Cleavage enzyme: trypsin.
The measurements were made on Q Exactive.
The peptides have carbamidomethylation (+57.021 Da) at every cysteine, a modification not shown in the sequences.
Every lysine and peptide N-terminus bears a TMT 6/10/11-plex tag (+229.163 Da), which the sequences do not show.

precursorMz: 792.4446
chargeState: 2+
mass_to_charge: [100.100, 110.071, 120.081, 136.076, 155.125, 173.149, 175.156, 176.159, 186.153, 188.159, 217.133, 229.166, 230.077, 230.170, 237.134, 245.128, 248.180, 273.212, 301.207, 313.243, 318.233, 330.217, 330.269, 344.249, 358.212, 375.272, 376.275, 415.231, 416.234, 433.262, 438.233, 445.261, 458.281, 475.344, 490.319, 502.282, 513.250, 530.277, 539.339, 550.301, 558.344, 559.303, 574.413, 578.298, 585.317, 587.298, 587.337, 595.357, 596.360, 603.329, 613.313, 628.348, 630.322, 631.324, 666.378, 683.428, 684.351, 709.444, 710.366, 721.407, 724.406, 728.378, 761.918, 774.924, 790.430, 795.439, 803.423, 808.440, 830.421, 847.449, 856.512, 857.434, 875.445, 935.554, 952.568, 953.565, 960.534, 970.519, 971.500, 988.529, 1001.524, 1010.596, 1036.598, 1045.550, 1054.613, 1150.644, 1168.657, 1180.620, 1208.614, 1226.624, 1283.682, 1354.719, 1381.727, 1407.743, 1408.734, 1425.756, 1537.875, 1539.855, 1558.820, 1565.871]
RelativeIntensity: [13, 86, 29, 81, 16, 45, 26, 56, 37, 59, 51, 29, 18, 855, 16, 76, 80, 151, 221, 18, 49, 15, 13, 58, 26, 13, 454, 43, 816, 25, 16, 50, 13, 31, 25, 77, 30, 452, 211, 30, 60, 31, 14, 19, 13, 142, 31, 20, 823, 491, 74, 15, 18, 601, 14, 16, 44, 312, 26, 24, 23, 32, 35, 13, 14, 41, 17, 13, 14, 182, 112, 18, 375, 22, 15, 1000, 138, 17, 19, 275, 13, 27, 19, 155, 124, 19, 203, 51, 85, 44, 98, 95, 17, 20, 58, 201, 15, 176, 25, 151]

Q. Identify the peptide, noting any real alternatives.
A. ADNTPFIGYK (99%)

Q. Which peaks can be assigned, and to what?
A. 120.081 [imm. F], 136.076 [imm. Y], 217.133 [int PF-CO], 230.077 [int DN], 230.170 [intact tag], 245.128 [int PF], 273.212 [a1], 301.207 [b1], 358.212 [int PFI], 376.275 [y1], 415.231 [int PFIG], 416.234 [b2], 502.282 [a3], 513.250 [b3-NH3], 530.277 [b3], 539.339 [y2], 578.298 [int PFIGY], 596.360 [y3], 603.329 [a4], 613.313 [b4-H2O], 631.324 [b4], 709.444 [y4], 710.366 [b5-H2O], 728.378 [b5], 847.449 [a6], 856.512 [y5], 857.434 [b6-H2O], 875.445 [b6], 953.565 [y6], 960.534 [a7], 970.519 [b7-H2O], 971.500 [b7-NH3], 988.529 [b7], 1036.598 [y7-H2O], 1045.550 [b8], 1054.613 [y7], 1150.644 [y8-H2O], 1168.657 [y8], 1180.620 [a9], 1208.614 [b9], 1283.682 [y9]

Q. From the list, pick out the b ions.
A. b1, b2, b3, b4, b5, b6, b7, b8 and b9.

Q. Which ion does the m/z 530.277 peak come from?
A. m/z: 530.277 | Ion: b3 | Description: the first 3 residues (ADN), charge 1+

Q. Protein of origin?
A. Dihydroorotase (pyrC, P65905), residues 395 to 404.